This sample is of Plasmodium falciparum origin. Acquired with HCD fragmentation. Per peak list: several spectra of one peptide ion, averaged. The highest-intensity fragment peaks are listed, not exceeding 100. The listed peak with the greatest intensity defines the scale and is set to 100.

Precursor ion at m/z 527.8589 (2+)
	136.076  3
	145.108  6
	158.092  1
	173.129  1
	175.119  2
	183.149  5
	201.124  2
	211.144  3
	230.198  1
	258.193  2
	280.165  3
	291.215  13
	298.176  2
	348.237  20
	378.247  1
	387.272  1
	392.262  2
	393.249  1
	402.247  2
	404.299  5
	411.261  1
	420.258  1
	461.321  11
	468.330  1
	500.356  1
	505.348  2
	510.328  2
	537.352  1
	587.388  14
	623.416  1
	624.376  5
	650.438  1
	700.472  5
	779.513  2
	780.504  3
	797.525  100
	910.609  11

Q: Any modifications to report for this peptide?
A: Yes - an iTRAQ 4-plex tag on the N-terminus.

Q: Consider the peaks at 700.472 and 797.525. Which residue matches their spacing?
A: Observed 97.053, residue mass 97.053, matched to proline (P).

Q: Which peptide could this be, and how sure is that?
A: [iTRAQ4plex]-IPISLVLR
Probability: 99%

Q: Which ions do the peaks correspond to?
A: 175.12 y1 | 387.27 y3 | 500.36 y4 | 587.39 y5 | 700.47 y6 | 797.53 y7 | 258.19 b1 | 468.33 b3 | 158.09 y1-NH3 | 779.51 y7-H2O | 780.50 y7-NH3 | 537.35 b4-H2O | 650.44 b5-H2O | 230.20 a1 | 173.13 internal IS-CO | 183.15 internal PI-CO | 201.12 internal IS | 211.14 internal PI | 280.17 internal PIS-H2O | 298.18 internal PIS | 411.26 internal PISL | 510.33 internal PISLV | 623.42 internal PISLVL | 145.11 cleaved tag

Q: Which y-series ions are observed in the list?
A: y1, y3, y4, y5, y6 and y7.

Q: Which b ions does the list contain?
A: b1 and b3.

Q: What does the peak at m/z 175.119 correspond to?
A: The peak at m/z 175.119 belongs to y1, i.e. the last residue (R), charge 1+.